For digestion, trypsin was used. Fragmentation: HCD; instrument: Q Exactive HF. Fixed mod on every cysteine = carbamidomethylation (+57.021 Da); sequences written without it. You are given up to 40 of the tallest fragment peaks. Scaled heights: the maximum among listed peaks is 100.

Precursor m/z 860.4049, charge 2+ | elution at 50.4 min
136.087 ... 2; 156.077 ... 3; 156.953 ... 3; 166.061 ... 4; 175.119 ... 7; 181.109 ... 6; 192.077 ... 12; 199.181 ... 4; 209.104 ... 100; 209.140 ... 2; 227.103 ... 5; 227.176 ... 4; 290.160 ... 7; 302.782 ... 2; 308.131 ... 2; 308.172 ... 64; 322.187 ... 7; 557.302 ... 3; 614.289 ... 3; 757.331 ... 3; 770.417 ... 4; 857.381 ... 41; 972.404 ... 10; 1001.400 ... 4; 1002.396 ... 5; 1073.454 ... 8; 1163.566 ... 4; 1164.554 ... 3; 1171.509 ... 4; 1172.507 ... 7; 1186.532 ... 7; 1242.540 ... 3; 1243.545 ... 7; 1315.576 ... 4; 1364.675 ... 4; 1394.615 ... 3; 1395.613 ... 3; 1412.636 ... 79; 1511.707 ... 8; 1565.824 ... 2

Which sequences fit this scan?
AHVPELTN[Deamidated]GGEYEFR
Match confidence: very strong, 99%

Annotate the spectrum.
175.12: y1, 181.11: a2, 209.10: b2, 227.10: internal-PE, 290.16: b3-H2O, 308.17: b3, 322.19: y2, 614.29: y4, 857.38: y7, 972.40: y8, 1073.45: y9, 1186.53: y10, 1315.58: y11, 1394.62: y12-H2O, 1395.61: y12-NH3, 1412.64: y12, 1511.71: y13